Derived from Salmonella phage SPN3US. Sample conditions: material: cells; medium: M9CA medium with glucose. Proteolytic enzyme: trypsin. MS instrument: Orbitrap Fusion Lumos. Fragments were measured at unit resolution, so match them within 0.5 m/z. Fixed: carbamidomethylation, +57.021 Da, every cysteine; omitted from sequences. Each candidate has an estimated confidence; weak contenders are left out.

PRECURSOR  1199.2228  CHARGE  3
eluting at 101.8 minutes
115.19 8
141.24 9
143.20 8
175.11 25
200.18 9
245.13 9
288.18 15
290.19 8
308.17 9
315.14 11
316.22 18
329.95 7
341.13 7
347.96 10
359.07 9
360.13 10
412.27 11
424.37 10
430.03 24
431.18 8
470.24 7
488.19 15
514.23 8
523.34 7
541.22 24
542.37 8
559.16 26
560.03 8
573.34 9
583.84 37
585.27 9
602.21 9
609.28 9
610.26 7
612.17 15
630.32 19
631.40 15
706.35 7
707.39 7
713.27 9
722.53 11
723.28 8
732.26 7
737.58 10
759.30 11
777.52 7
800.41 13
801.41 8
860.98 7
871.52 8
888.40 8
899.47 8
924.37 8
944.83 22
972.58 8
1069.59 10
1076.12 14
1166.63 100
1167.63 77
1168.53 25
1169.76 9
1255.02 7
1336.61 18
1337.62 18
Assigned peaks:
175.11,y1
290.19,y2
573.34,y5
630.32,y6
800.41,y8
871.52,y9
972.58,y10
1069.59,y11
1166.63,y12
583.84,y12++
737.58,y15++
944.83,y19++
143.20,b2
200.18,b3
315.14,b4
430.03,b5
559.16,b6
924.37,b9
541.22,b6-H2O
612.17,b7-H2O
759.30,b8-H2O
1336.61,y25++ or y14
431.18,b5 isotope
542.37,b6-H2O isotope
560.03,b6 isotope
801.41,y8 isotope
1167.63,y12 isotope
Hits:
1) AAGDDEAM[+15.9949]FYDEDYVTALEHGLPPTAGLGIGIDR | 0.99
Modifications: oxidation on M8; Calculated mass: 3594.6461 Da; Precursor mass error: +0.1 ppm; Bond coverage: 17 of 33; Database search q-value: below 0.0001; Residues whose order the peaks leave open: A7-F9, Y10-V15, T16-E19, H20-L22, G27-L28, I30-I32